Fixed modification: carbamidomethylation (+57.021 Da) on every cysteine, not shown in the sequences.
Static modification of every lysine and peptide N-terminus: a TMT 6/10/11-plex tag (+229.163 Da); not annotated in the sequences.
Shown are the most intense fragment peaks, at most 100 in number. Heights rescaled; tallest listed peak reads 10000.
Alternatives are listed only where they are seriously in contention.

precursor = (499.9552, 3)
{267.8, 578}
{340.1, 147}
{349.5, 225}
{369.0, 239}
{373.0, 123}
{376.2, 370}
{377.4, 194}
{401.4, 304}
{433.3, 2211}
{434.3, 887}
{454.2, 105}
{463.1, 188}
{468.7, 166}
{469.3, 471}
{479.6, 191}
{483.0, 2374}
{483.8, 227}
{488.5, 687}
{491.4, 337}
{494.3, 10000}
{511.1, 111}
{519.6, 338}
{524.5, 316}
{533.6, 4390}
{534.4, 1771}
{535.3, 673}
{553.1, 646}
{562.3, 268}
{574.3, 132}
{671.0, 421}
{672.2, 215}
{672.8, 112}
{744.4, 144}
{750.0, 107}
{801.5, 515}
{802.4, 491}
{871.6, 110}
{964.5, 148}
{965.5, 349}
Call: LVNMGGYTGK
Est. probability: 99%
Calculated mass: 1496.8427 Da
Explained intensity: 79%
Bond coverage: 4 of 9
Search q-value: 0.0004
Observed mass: 1496.844 Da
Stretches of unproven order: L1-G6
Peaks accounted for: y3++ (267.8) | y4++ (349.5) | y1+ (376.2) | b6++ (401.4) | y2+ (433.3) | y2+ 13C (434.3) | b7++ (483.0) | prec-H2O+++ (494.3) | b8-H2O++ (524.5) | b8++ (533.6) | y3+ (534.4) | y3+ 13C (535.3) | b6+ (801.5) | b7+ (964.5)

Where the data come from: Biological source: Homo sapiens. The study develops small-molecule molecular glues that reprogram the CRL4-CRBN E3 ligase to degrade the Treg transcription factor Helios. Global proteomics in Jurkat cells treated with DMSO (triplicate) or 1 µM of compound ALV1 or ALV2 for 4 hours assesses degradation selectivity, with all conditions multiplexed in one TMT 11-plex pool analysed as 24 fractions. The sample: run type: fraction series; strain: Jurkat; material: cells; health: T-cell acute lymphoblastic leukemia cell line; time: 4 hours; tmt channels: vehicle (DMSO) x3, ALV1 1 µM, ALV2 1 µM; fraction: 7. Digestion protease: trypsin. These are CID spectra acquired on Orbitrap Fusion Lumos. Fragment masses are of low resolution, good to about 0.5 m/z.